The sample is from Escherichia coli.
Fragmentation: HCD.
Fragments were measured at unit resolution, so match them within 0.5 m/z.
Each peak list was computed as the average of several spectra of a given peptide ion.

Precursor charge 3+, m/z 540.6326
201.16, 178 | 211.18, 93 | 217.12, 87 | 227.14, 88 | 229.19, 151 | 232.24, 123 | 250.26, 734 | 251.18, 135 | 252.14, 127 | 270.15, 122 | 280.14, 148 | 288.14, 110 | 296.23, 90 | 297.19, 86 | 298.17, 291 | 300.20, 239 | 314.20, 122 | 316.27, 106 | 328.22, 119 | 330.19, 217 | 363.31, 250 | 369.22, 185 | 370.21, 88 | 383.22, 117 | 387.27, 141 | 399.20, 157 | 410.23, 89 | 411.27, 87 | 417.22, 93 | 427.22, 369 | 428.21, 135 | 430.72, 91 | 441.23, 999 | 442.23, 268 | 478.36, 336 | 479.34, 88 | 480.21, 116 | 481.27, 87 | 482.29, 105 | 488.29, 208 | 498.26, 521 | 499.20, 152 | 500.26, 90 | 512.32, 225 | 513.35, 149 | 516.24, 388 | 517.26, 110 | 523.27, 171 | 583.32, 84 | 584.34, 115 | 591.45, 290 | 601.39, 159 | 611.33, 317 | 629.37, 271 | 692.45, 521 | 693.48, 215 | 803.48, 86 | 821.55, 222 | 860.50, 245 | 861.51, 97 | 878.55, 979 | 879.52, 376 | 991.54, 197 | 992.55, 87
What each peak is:
878.55,y8+
498.26,b5-H2O+
692.45,y6+
516.24,b5+
879.52,y8+ M+1
427.22,b4-H2O+
478.36,y4+
611.33,b6-H2O+
298.17,b3-H2O+
591.45,y5+
629.37,b6+
363.31,y3+
821.55,y7+
693.48,y6+ M+1
991.54,y9+
601.39,a6+
499.20,b5-H2O+ M+1
428.21,b4-H2O+ M+1
517.26,b5+ M+1
316.27,b3+
417.22,a4+
296.23,y5++
479.34,y4+ M+1
992.55,y9+ M+1
217.12,b2+
Plausible peptides:
1. ESVEAILGETLDL[+6.0201]PK	confident
Matched intensity: 49%
Bond coverage: 10 of 14
Source protein: Threonine synthase (thrC, P00934)
Taxon: Escherichia coli
Order not fixed by the main ion series: E1-S2, E4-A5, L13-K15